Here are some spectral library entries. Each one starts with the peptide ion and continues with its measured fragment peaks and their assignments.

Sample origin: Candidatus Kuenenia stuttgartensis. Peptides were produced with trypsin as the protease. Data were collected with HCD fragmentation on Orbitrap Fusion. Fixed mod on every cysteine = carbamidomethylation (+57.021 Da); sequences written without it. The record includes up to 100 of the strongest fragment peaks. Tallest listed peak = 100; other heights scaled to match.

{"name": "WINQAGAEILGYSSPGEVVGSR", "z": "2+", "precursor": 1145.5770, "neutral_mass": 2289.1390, "mz": [121.290,121.349,121.353,128.751,128.816,128.826,136.919,136.923,136.991,136.994,137.001,145.894,145.897,145.980,155.845,155.876,155.932,159.092,166.757,166.779,166.813,166.869,173.473,175.120,178.054,178.875,178.937,178.943,179.000,179.006,192.330,192.398,192.440,192.510,197.130,207.483,207.529,207.609,210.026,224.481,224.548,243.110,243.466,243.497,243.573,243.657,255.150,265.122,265.208,265.218,265.303,272.177,278.115,289.733,300.172,314.147,317.981,318.141,319.174,344.199,350.572,356.195,414.215,418.243,431.242,432.780,442.207,443.267,500.227,517.312,525.249,542.275,554.223,568.291,571.249,596.286,613.312,636.303,667.307,684.334,724.344,741.367,780.390,800.430,853.387,870.413,887.462,924.446,966.472,974.495,983.500,1137.559,1192.554,1194.580,1307.664,1420.751,1549.792,1620.827,1677.852,1748.888], "intensity": [5.1,4.9,5.1,4.9,5.3,4.1,4.0,4.2,4.0,4.8,4.4,3.9,3.9,3.8,4.0,4.4,4.1,11.4,4.1,4.2,4.9,4.9,9.1,5.3,10.8,4.3,4.2,3.9,4.6,4.0,3.8,4.2,4.2,4.1,6.0,3.9,4.1,4.3,5.1,4.0,4.6,18.5,4.2,3.9,4.4,4.1,4.8,4.3,3.9,3.9,3.9,22.9,15.8,4.1,14.4,12.0,4.6,3.8,20.1,6.7,3.9,4.5,13.0,13.6,8.2,4.2,4.0,5.0,4.3,11.3,4.3,9.4,5.4,5.2,6.5,5.9,12.3,4.7,6.0,6.9,5.3,5.2,5.5,55.4,9.7,9.2,26.3,4.0,6.6,45.2,8.4,25.2,7.3,100.0,55.9,24.1,16.8,5.9,24.8,9.3], "ann": ["","","","","","","","","","","","","","","","","","imm(W)","","","","","","y(1)+","","","","","","","","","","","","","","","","","","int(NQ)","","","","","","","","","","a(2)+","","","b(2)+","int(NQA)","","","y(3)+","","","int(INQ)","b(3)+","y(4)+","","","","","","y(5)+","b(4)-NH3+","b(4)+","","","","b(5)-NH3+","b(5)+","","","","b(7)-NH3+","b(7)+","","y(8)+","b(8)-NH3+","b(8)+","y(9)+","","b(9)-NH3+","y(10)+","b(9)+","y(11)+","","y(12)+","y(13)+","y(14)+","y(15)+","y(16)+","y(17)+","y(18)+"]}
Estimated confidence: very strong

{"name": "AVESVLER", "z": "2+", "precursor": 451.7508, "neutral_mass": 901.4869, "mz": [120.082,123.422,123.424,123.531,123.547,123.582,123.586,129.103,130.087,131.013,131.016,131.083,131.129,131.133,131.147,131.151,131.161,136.076,139.328,139.331,139.455,139.474,139.485,139.521,139.534,139.541,143.119,147.114,148.462,148.616,148.667,148.682,148.689,158.672,158.706,158.760,158.768,160.044,169.786,169.802,169.833,169.899,171.114,173.469,173.474,175.120,178.054,182.150,182.155,182.185,182.244,182.253,195.718,195.895,195.928,195.994,199.072,201.124,210.026,211.251,211.258,211.287,211.361,211.399,226.156,228.493,228.526,228.534,228.609,228.652,243.135,247.927,248.045,249.099,269.959,295.125,298.142,304.163,316.152,323.897,356.715,357.111,357.184,395.244,395.688,400.221,417.248,488.321,494.376,512.322,516.316,603.349,626.410,635.391,714.382,725.408,728.462,732.393,755.451,796.447], "intensity": [7.5,4.6,4.2,4.8,3.8,4.1,3.8,20.0,7.3,4.4,4.5,3.8,4.4,4.0,4.0,4.3,4.0,5.9,4.1,4.3,3.8,4.5,4.1,3.8,4.3,3.8,100.0,8.3,4.3,3.9,3.9,5.0,4.1,3.9,4.3,5.7,4.1,4.3,3.8,4.3,4.0,5.2,31.8,3.9,4.9,23.9,16.8,4.0,3.9,4.3,4.6,4.2,3.8,5.3,4.3,5.5,3.9,7.6,6.1,4.3,4.6,4.8,5.3,3.9,4.1,4.3,4.1,4.3,4.8,3.8,4.5,3.9,4.4,5.7,4.1,4.2,4.5,10.1,4.3,3.8,4.0,4.6,4.7,3.9,4.4,6.9,20.8,3.9,4.1,6.3,9.7,47.9,4.9,9.0,21.9,4.5,3.8,99.7,5.2,4.6], "ann": ["","","","","","","","","","","","","","","","","","","","","","","","","","","a(2)+","","","","","","","","","","","","","","","","b(2)+","","","y(1)+","","","","","","","","","","","","","","","","","","","","","","","","","int(LE)","","","","","","int(VES-H2O)","y(2)+","int(VES)","","","","","","","y(3)-NH3+","y(3)+","","","","y(4)+","y(5)+","","","y(6)-H2O+","","","y(6)+","",""]}
Estimated confidence: very strong

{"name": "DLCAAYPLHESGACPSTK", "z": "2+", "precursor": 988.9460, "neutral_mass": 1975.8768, "mz": [129.103,130.087,133.044,142.624,142.735,147.114,173.472,178.054,201.125,204.081,229.120,230.151,232.076,246.146,248.162,268.131,274.124,298.141,303.114,335.194,345.161,348.205,369.179,371.195,373.156,388.221,389.151,395.195,414.237,415.167,416.198,418.141,432.248,438.183,440.216,444.194,460.189,466.178,477.248,486.204,503.231,507.194,513.215,531.226,534.260,537.241,563.195,578.231,581.206,592.279,642.234,642.310,649.269,663.317,666.295,676.280,692.341,694.290,720.339,723.842,724.343,759.361,761.362,794.879,795.380,807.371,824.377,852.372,866.388,874.895,875.396,918.402,931.438,931.939,936.414,979.947,980.446,1013.492,1015.436,1041.489,1073.474,1137.506,1155.518,1157.510,1170.531,1186.559,1257.564,1258.565,1265.602,1283.612,1385.623,1428.665,1446.676,1454.646,1455.648,1517.720,1518.724,1545.654,1546.656,1588.751], "intensity": [2.7,1.8,13.5,2.5,1.9,3.4,2.8,1.8,8.1,1.9,7.0,2.5,6.2,2.8,8.4,3.0,3.0,9.6,16.7,3.6,2.3,2.2,19.3,2.5,2.4,3.2,23.9,2.1,4.1,2.5,2.2,8.0,36.5,2.0,3.3,4.4,29.4,2.6,3.1,3.7,11.3,1.8,4.1,49.6,1.9,7.1,2.0,3.0,4.0,10.8,3.1,19.4,3.9,3.0,4.2,2.1,5.4,11.6,7.8,14.4,14.9,3.7,2.3,4.7,5.1,18.5,2.9,15.7,2.0,8.4,12.6,2.7,3.3,5.1,18.3,3.2,6.2,2.0,3.3,4.7,22.3,2.2,1.9,1.8,5.0,6.8,1.9,2.0,6.0,100.0,4.9,1.8,19.1,1.8,2.0,7.8,8.0,8.7,10.1,5.4], "ann": ["y(1)-H2O+","y(1)-NH3+","imm(C(cam))","","","y(1)+","","","a(2)+","int(CA-CO)","b(2)+","y(2)-H2O+","int(CA)","","y(2)+","","int(LC)","","int(CAA)","y(3)+","int(LCA)","int(PLH)","","","","","b(3)+","","y(4)-H2O+","","int(LCAA)","","y(4)+","","","","b(4)+","int(CAAY)","int(PLHE)","","a(5)+","","b(5)-H2O+","b(5)+","","y(10)++","","","","y(5)+","","y(12)++","","y(6)+","a(6)+","b(6)-H2O+","","b(6)+","y(7)+","y(13)++","y(13)++ iso1","y(14)++","","y(15)++","y(15)++ iso1","y(8)+","","","y(16)-NH3++","y(16)++","y(16)++ iso1","y(9)-H2O+","y(17)++","y(17)++ iso1","y(9)+","prec-H2O++","prec-NH3++","a(9)+","","b(9)+","y(10)+","","","","b(10)+","y(11)+","b(11)+","b(11)+ iso1","y(12)-H2O+","y(12)+","b(13)+","y(13)-H2O+","y(13)+","","","y(14)+","y(14)+ iso1","b(14)+","b(14)+ iso1","y(15)+"]}
Estimated confidence: very strong

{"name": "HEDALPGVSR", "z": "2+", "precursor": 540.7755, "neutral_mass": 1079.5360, "mz": [122.789,122.793,122.796,127.051,129.103,130.341,130.345,130.349,130.459,136.063,136.076,138.067,138.616,138.620,143.119,147.114,147.705,147.709,147.864,147.871,155.046,157.713,157.717,159.077,160.044,168.779,168.784,169.098,172.073,175.120,178.054,181.052,186.125,187.109,194.093,194.707,194.713,205.036,209.975,209.982,210.026,215.104,221.105,226.120,227.103,228.135,239.115,243.147,244.094,244.167,245.126,246.425,246.443,249.100,250.084,254.115,254.151,262.152,267.110,271.142,297.157,310.178,316.116,343.163,353.068,364.127,369.143,382.138,393.178,397.210,418.243,425.181,426.004,443.031,451.196,453.175,455.265,468.248,498.270,515.296,522.767,531.773,538.265,566.260,567.317,575.249,603.296,628.381,638.354,695.376,699.418,720.334,792.393,797.416,810.404,814.446,909.472,925.479,943.489,953.474], "intensity": [2.9,3.2,2.3,9.8,5.1,2.3,3.6,2.4,2.4,2.6,4.7,4.1,3.4,3.2,4.3,5.8,3.5,2.5,2.7,2.4,12.6,3.0,2.7,2.2,4.8,2.9,2.5,2.3,54.8,9.0,18.7,2.9,3.3,2.4,2.8,2.3,2.8,3.5,2.6,2.6,6.9,2.6,6.5,16.3,2.9,2.2,24.8,3.1,2.5,3.5,2.6,2.3,2.2,15.4,2.4,4.5,3.0,2.7,49.6,6.1,3.7,8.3,2.9,3.2,2.2,10.6,3.2,13.1,2.2,14.8,2.5,2.2,2.2,3.0,3.2,17.6,2.5,19.6,9.0,59.8,7.7,7.6,8.6,18.4,14.9,2.4,2.4,13.0,4.4,45.4,42.9,2.8,5.4,2.5,61.1,100.0,18.0,5.6,82.5,3.8], "ann": ["","","","","","","","","","","","","","","","","","","","","","","","","","","","int(VS-H2O)","","y(1)+","","","","int(VS)","","","","","","","","","","","","","a(2)+","","","","y(2)-NH3+","","","b(2)-H2O+","","","int(PGV)","y(2)+","b(2)+","","","","int(EDA)","","","b(3)-H2O+","","b(3)+","","int(DALP)","y(4)+","a(4)+","","","","b(4)+","","","y(5)-NH3+","y(5)+","","prec-H2O++","a(5)+","b(5)+","","","","y(6)+","","","y(7)+","b(7)+","","y(8)-NH3+","","y(8)+","","y(9)-H2O+","y(9)+",""]}
Estimated confidence: very strong

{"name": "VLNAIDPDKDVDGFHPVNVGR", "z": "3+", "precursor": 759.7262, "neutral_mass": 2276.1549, "mz": [120.082,129.103,143.119,158.093,173.471,175.120,178.054,185.166,186.088,198.089,210.027,213.088,213.161,228.136,232.142,285.157,299.173,321.192,324.147,327.168,327.205,331.211,341.184,342.158,370.247,373.083,380.716,389.722,398.242,412.258,414.201,438.201,444.121,445.254,456.211,466.305,483.332,491.767,511.327,527.284,529.024,533.255,544.323,551.281,555.280,559.149,571.239,589.624,598.815,624.350,626.354,627.318,641.377,650.997,656.330,670.308,683.338,686.351,689.012,720.377,726.707,727.330,754.057,769.374,777.891,778.435,785.335,785.421,804.908,817.413,818.907,826.418,872.453,874.399,874.925,883.931,925.506,931.969,940.473,975.993,982.528,983.466,989.427,996.545,997.043,1011.459,1024.502,1033.014,1058.519,1081.560,1083.502,1097.555,1126.487,1196.628,1239.572,1287.594,1295.654,1311.652,1352.678,1499.746], "intensity": [3.1,2.5,3.1,4.5,3.4,3.5,13.8,22.9,8.5,1.7,11.3,1.7,14.2,4.4,3.9,3.7,11.3,4.8,3.0,3.2,19.8,2.3,4.4,4.5,5.1,2.0,2.7,10.8,22.8,2.1,4.2,1.7,1.5,6.8,6.5,2.4,2.2,16.1,2.5,1.4,4.1,2.3,3.9,5.5,2.7,2.3,2.1,2.2,3.8,1.5,3.0,2.3,100.0,3.8,2.6,9.7,2.6,3.1,12.0,11.9,7.0,1.5,3.7,1.5,3.9,16.1,3.8,1.8,2.1,4.9,4.6,63.2,2.8,8.6,4.4,23.5,2.4,1.4,12.3,9.8,19.4,1.9,3.9,1.5,4.0,8.7,4.2,15.8,1.5,2.4,3.0,9.8,3.9,4.6,1.5,1.7,6.5,5.8,1.8,3.9], "ann": ["imm(F)","","","y(1)-NH3+","","y(1)+","","a(2)+","int(NA)","","","int(DP)","b(2)+","int(LN)","y(2)+","","int(LNA)","y(6)++","","","b(3)+","y(3)+","int(PDK)","int(GFH)","a(4)+","","","y(7)++","b(4)+","int(LNAI)","int(NAID)","","","y(4)+","int(DPDK)","","a(5)+","y(9)++","b(5)+","","","","y(5)+","","int(PDKDV)","","","","y(11)++","y(6)-NH3+","b(6)+","","y(6)+","y(18)+++","y(12)++","int(PDKDVD)","","","y(19)+++","y(13)++","y(20)+++","","prec-NH3+++","y(14)-NH3++","y(14)++","y(7)+","","","","y(15)-H2O++","b(15)++","y(15)++","","","y(16)-H2O++","y(16)++","y(8)+","y(17)-NH3++","y(17)++","y(18)++","y(9)+","","","","","","y(19)-NH3++","y(19)++","","b(10)+","","y(10)+","","y(11)+","","","b(12)+","y(12)+","b(13)+","b(14)+"]}
Estimated confidence: very strong